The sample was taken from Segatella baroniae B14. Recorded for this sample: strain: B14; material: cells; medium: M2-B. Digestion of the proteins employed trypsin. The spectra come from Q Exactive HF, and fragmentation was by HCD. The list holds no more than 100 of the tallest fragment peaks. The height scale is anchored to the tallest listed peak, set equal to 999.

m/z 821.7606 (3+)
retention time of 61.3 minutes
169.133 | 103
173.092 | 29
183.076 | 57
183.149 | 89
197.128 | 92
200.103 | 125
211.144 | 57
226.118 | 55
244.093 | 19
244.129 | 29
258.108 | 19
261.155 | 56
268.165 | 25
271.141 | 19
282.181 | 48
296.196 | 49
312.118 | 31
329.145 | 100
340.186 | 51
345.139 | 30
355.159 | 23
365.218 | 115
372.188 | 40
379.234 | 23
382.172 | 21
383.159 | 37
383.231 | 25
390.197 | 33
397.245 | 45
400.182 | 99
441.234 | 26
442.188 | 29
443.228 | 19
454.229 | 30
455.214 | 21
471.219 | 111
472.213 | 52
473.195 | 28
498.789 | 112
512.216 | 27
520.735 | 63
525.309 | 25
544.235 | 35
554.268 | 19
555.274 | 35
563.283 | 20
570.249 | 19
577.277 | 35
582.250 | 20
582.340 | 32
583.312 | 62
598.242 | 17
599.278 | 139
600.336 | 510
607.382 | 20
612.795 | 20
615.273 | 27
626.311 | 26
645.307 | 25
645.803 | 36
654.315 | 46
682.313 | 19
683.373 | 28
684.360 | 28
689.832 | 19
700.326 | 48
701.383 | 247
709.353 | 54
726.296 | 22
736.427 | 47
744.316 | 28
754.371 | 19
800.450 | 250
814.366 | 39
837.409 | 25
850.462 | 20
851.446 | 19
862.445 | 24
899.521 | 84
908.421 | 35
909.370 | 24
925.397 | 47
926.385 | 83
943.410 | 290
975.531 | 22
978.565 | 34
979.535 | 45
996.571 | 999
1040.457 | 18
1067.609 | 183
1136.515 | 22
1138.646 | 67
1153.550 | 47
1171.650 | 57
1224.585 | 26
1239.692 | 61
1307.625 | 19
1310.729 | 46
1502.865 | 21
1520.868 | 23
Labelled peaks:
m/z 261.155: y2
m/z 390.197: y3
m/z 600.336: y5
m/z 701.383: y6
m/z 800.450: y7
m/z 899.521: y8
m/z 996.571: y9
m/z 498.789: y9++
m/z 1067.609: y10
m/z 1138.646: y11
m/z 1239.692: y12
m/z 1310.729: y13
m/z 1520.868: y15
m/z 200.103: b2
m/z 329.145: b3
m/z 400.182: b4
m/z 471.219: b5
m/z 599.278: b6
m/z 700.326: b7
m/z 814.366: b8
m/z 943.410: b9
m/z 1040.457: b10
m/z 1153.550: b11
m/z 1224.585: b12
m/z 244.129: y2-NH3
m/z 372.188: y3-H2O
m/z 583.312: y5-NH3
m/z 683.373: y6-H2O
m/z 684.360: y6-NH3
m/z 978.565: y9-H2O
m/z 1502.865: y15-H2O
m/z 183.076: b2-NH3
m/z 312.118: b3-NH3
m/z 382.172: b4-H2O
m/z 383.159: b4-NH3
m/z 582.250: b6-NH3
m/z 682.313: b7-H2O
m/z 925.397: b9-H2O
m/z 926.385: b9-NH3
m/z 1136.515: b11-NH3
m/z 1307.625: b13-H2O
m/z 169.133: internal-PV-CO
m/z 173.092: internal-AT
m/z 183.149: internal-PI-CO
m/z 197.128: internal-PV
m/z 211.144: internal-PI
m/z 244.093: internal-NE
m/z 258.108: internal-QE
m/z 268.165: internal-APV
m/z 271.141: internal-AAQ
m/z 282.181: internal-PIA
m/z 296.196: internal-PVV
m/z 340.186: internal-EPI
m/z 345.139: internal-TNE
m/z 383.231: internal-PIAT
m/z 397.245: internal-PVVT
m/z 441.234: internal-TPLE
m/z 454.229: internal-NEPI
m/z 473.195: internal-QTNE
m/z 607.382: internal-PVVTPL
Leading candidate: AQEAAQTNEPIATAAPVVTPLENK, probability 99%
PTMs: none
Error: -2.2 ppm
Backbone bonds with an ion: 20 of 23
Protein: Putative lipoprotein (PBR_1365, D8DUP2)
Taxon: Segatella baroniae
Order not fixed by the main ion series: A1-Q2, P20-L21, N23-K24